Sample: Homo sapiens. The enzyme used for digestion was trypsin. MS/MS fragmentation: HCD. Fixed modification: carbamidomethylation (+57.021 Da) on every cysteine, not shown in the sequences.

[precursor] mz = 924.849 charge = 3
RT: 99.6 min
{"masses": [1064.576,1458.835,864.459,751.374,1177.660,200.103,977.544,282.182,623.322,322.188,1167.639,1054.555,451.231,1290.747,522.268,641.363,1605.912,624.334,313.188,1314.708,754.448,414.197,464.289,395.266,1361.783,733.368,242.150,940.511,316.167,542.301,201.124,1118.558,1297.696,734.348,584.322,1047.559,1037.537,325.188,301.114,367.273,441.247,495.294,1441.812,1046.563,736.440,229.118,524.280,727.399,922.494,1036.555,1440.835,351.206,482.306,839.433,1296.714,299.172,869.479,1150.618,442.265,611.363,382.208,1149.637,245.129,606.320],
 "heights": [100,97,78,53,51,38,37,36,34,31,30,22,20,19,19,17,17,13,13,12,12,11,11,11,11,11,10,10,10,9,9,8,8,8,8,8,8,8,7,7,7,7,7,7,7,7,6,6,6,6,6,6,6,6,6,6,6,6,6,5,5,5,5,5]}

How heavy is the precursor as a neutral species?
M = (m/z − 1.00728) × 3 = 2771.525 Da.

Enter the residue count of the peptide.
Its length is 25 residues.

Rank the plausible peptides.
{"AQIQTVIDANIFPALISILQTAEFR": "very high, 99%"}

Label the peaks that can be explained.
m/z 322.19: y2
m/z 451.23: y3
m/z 522.27: y4
m/z 623.32: y5
m/z 751.37: y6
m/z 864.46: y7
m/z 977.54: y8
m/z 1064.58: y9
m/z 1177.66: y10
m/z 1290.75: y11
m/z 1361.78: y12
m/z 1458.84: y13
m/z 1605.91: y14
m/z 200.10: b2
m/z 313.19: b3
m/z 441.25: b4
m/z 641.36: b6
m/z 754.45: b7
m/z 869.48: b8
m/z 940.51: b9
m/z 1054.56: b10
m/z 1167.64: b11
m/z 1314.71: b12
m/z 733.37: y6-18
m/z 734.35: y6-17
m/z 1046.56: y9-18
m/z 1047.56: y9-17
m/z 1440.84: y13-18
m/z 1441.81: y13-17
m/z 524.28: b5-18
m/z 624.33: b6-17
m/z 736.44: b7-18
m/z 922.49: b9-18
m/z 1037.54: b10-17
m/z 1149.64: b11-18
m/z 1150.62: b11-17
m/z 201.12: internal TV
m/z 229.12: internal ID
m/z 242.15: internal QI
m/z 245.13: internal FP
m/z 282.18: internal PAL
m/z 299.17: internal ANI
m/z 301.11: internal DAN
m/z 316.17: internal FPA
m/z 395.27: internal PALI
m/z 414.20: internal IDAN
m/z 442.27: internal IQTV

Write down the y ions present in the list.
y2, y3, y4, y5, y6, y7, y8, y9, y10, y11, y12, y13 and y14.

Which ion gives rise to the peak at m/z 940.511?
m/z 940.511 = b9; the first 9 residues (AQIQTVIDA), charge 1+.

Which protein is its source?
Importin subunit alpha-5 (KPNA1, P52294), residues 371 to 395.